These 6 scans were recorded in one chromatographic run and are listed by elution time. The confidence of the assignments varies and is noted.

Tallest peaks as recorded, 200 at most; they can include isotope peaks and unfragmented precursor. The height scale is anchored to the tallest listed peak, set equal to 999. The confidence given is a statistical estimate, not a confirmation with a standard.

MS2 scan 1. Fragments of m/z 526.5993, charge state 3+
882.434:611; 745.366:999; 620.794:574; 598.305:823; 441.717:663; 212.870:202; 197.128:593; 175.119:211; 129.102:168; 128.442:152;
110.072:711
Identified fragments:
imm H 110.072
y1 175.119
a2 197.128
y7++ 441.717
y5 598.305
y11++ 620.794
y6 745.366
y7 882.434
First choice: [Gln->pyro-Glu]-QLLDSGVHFGHQTR
How sure: 90%

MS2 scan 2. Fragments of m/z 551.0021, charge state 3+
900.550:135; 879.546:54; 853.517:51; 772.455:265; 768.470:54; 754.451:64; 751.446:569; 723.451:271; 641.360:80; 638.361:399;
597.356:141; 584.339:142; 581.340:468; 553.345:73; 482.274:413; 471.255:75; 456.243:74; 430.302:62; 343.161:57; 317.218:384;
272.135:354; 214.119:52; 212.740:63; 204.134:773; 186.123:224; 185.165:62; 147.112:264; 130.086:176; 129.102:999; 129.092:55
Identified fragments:
y1-H2O 129.102
y1-NH3 130.086
y1 147.112
y2-H2O 186.123
y2 204.134
int NV 214.119
b2 272.135
y3 317.218
int ENV 343.161
y4 430.302
int ENVI 456.243
int KENV 471.255
b4 482.274
a5 553.345
b5 581.340
b6 638.361
a7 723.451
b7 751.446
y7-H2O 754.451
y7 772.455
b8 879.546
y8 900.550
First choice: RDPLVGLKENVIIGK
How sure: 99%

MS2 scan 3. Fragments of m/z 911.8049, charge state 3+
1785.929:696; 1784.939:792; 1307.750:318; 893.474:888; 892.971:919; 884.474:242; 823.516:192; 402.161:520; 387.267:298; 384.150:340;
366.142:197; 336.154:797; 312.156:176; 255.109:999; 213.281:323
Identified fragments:
b3-H2O 255.109
int TAY 336.154
b4-H2O 384.150
y3 387.267
b4 402.161
y7 823.516
y16++ 892.971
y16++ iso1 893.474
y11 1307.750
y16 1784.939
y16 iso1 1785.929
First choice: NGTEVTAYIPGEGHNLQEHSLVLVR
How sure: 60%

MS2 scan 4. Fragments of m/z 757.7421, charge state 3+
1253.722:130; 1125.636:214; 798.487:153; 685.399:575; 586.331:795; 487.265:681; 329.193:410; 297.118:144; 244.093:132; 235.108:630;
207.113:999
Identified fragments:
a2 207.113
b2 235.108
int DQ 244.093
y3 329.193
y5 487.265
y6 586.331
y7 685.399
y8 798.487
y12 1125.636
y13 1253.722
First choice: AYEGQIDQLKAGAQIVVGTPGR
How sure: 90%

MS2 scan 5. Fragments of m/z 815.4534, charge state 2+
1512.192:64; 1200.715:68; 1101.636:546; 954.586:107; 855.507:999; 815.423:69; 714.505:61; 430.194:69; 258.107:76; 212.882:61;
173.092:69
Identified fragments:
b2 173.092
int EQ 258.107
b4 430.194
y9 855.507
y10 954.586
y11 1101.636
y12 1200.715
First choice: TAEQVFVPLTVGGGVR
How sure: 90%

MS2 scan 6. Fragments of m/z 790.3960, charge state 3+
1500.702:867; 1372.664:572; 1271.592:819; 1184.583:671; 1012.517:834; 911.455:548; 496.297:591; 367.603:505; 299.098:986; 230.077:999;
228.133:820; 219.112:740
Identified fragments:
int LN 228.133
b2 230.077
b3-H2O 299.098
y4 496.297
y9 911.455
y10 1012.517
y12 1184.583
y13 1271.592
y14 1372.664
y16 1500.702
First choice: NDSVLNILGATSGDTGSAAEHALR
How sure: 90%

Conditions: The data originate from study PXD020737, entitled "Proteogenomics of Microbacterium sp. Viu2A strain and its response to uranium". organism=Microbacterium sp. Recorded for this sample: strain: Viu2A. Digested with trypsin. Spectrometer: Q Exactive HF.